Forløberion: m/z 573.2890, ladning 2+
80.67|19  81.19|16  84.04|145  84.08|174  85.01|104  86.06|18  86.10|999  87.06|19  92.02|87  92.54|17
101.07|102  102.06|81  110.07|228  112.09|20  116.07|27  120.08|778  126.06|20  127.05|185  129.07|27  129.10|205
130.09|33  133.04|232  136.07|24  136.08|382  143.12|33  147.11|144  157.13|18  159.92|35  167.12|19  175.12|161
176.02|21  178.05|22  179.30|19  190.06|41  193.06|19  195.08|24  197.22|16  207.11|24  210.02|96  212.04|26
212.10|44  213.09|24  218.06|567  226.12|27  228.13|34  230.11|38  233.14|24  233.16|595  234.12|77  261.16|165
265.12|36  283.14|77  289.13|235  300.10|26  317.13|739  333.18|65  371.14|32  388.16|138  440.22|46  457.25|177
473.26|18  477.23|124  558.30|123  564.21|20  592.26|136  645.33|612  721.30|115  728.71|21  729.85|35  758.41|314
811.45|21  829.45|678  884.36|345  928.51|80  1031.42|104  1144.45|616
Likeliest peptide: C(+57.02)GVALSTPGGAR - 99%
PTMs: carbamidomethylation on C1; Monoisotopic mass: 1144.5659 Da; Matched intensity: 49%; Backbone bonds with an ion: 7 of 11; Organism: Homo sapiens; Neutral mass: 1144.563 Da; Residues whose order the peaks leave open: C1-G2, P8-A11
Annotation: 86.10 immonium L/I, 317.13 b3, 829.45 y9, 645.33 y7, 218.06 b2, 758.41 y8, 289.13 a3, 133.04 a1, 457.25 y5, 175.12 y1, 388.16 b4, 558.30 y6, 101.07 int GA-CO, 928.51 y10, 283.14 int PGGA, 440.22 y5-NH3, 212.10 int PGG, 190.06 a2, 228.13 int GVA, 129.07 int GA, 811.45 y9-H2O, 112.09 immonium R-NH3

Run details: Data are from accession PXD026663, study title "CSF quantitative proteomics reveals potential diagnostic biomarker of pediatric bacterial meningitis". The sample was obtained from Homo sapiens. Experimental condition: material: cerebrospinal fluid. enzyme=trypsin. Acquisition instrument: Q Exactive. Multiply charged fragments may be listed at their singly charged m/z, since the data were charge-deconvoluted.